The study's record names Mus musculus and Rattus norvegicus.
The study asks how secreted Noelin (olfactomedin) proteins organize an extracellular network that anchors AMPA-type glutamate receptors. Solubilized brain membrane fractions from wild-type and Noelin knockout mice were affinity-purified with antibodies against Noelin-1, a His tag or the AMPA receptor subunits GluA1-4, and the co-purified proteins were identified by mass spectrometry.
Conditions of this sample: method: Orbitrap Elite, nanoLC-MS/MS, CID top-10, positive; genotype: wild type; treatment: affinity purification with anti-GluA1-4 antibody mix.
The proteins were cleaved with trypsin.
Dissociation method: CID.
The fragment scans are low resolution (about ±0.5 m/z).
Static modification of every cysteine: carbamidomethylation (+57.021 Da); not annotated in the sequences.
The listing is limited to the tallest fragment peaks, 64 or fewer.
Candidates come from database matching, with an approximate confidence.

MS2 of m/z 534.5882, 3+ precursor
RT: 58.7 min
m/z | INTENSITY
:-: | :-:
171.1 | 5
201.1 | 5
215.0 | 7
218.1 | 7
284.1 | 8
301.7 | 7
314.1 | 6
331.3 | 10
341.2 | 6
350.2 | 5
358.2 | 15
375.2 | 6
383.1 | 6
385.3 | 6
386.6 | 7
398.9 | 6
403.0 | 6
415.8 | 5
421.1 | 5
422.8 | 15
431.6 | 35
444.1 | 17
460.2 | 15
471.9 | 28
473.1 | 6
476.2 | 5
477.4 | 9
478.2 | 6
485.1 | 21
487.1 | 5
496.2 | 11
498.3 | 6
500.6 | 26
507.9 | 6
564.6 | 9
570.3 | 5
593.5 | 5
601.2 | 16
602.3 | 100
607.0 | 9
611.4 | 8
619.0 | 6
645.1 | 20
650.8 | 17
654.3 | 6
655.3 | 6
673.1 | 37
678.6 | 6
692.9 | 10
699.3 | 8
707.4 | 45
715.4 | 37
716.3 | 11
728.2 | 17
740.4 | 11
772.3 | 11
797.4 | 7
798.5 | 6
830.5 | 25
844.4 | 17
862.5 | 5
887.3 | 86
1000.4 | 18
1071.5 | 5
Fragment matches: {"218.1": "y2", "331.3": "y3", "460.2": "y4", "602.3": "y6", "301.7": "y6^2", "715.4": "y7", "358.2": "y7^2", "830.5": "y8", "415.8": "y8^2", "655.3": "y12^2", "350.2": "b3", "673.1": "b5", "772.3": "b6", "887.3": "b7", "444.1": "b7^2", "1000.4": "b8", "500.6": "b8^2", "692.9": "b12^2", "728.2": "b13^2", "201.1": "y2-17", "485.1": "a4", "716.3": "y7 iso1"}
Putative peptide: YEGYCVDLAAEIAK
Chance of being right: 99%
Elemental formula: C71H108N16O24S; Calculated monoisotopic mass: 1600.7443 Da; Explained intensity: 54%; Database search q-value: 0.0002; Stretches of unproven order: Y1-E2, Y4-C5